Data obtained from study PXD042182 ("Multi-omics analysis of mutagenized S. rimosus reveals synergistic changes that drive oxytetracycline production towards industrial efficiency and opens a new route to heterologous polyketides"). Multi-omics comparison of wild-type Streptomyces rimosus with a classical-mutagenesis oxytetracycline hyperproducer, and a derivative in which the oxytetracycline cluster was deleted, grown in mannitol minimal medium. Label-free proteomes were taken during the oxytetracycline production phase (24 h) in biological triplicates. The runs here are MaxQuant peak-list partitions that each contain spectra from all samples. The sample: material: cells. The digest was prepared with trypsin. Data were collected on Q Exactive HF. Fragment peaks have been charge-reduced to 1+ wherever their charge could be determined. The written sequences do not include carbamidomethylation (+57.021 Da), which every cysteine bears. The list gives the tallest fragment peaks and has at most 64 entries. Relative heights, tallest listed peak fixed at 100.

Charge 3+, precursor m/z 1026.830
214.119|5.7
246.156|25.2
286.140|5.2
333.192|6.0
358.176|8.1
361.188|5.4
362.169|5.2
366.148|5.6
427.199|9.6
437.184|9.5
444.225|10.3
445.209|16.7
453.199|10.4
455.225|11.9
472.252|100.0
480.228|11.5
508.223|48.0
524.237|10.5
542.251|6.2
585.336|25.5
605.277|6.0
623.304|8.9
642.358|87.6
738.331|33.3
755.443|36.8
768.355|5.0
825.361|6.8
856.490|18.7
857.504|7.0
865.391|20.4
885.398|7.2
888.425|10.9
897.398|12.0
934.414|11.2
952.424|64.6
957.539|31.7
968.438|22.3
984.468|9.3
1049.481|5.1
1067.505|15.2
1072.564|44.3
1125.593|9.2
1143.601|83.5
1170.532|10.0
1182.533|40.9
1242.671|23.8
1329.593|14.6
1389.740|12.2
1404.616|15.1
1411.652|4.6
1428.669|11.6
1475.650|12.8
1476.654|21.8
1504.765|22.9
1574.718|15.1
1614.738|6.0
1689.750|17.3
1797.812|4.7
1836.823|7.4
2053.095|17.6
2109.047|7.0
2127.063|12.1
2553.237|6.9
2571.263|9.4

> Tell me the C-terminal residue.
Arginine, symbol R.

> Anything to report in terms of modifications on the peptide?
Yes, report oxidation on M5.

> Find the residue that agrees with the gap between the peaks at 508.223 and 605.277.
The observed gap, 97.054, agrees with the residue mass of proline (P), 97.053.

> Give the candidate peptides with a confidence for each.
AAAFM(+15.99)PPYSPPEEAVDFVADTTLGLPEAR, 0.99

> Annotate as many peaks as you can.
y2+ +AR (246.16), y4+ +PE (472.25), y5+ +L (585.34), y6+ +G (642.36), y7+ +L (755.44), y8+ +T (856.49), y9+ +T (957.54), y10+ +D (1072.56), y11+ +A (1143.60), y12+ +V (1242.67), y13+ +F (1389.74), y14+ +D (1504.77), y20+ (2127.06), y24+ (2571.26), b3+ +AAA (214.12), b4+ +F (361.19), b5+ +M(+15.99) (508.22), b6+ +P (605.28), b8+ +PY (865.39), b9+ +S (952.42), b10+ +P (1049.48), b13+ +PEE (1404.62), b14+ +A (1475.65), b15+ +V (1574.72), b16+ +D (1689.75), b17+ +F (1836.82), y3-NH3+ (358.18), y4-NH3+ (455.23), y11-H2O+ (1125.59), y20-H2O+ (2109.05), y24-H2O+ (2553.24), b5-CH4SO+ (444.23), b9-CH4SO+ (888.43), b9-H2O+ (934.41), b14-CH4SO+ (1411.65), a4+ (333.19), a5+ (480.23), AVD internal (286.14), VDF internal (362.17), AFM(+15.99) internal (366.15), AAFM(+15.99) internal (437.18), PPYS internal (445.21), PPEE internal (453.20), PPEEA internal (524.24), PPEEAV internal (623.30), b14+ isotope (1476.65)

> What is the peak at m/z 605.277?
It is b6+ at m/z 605.277: the first 6 residues (AAAFMP), charge 1+.

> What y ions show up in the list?
y2, y4, y5, y6, y7, y8, y9, y10, y11, y12, y13, y14, y20 and y24.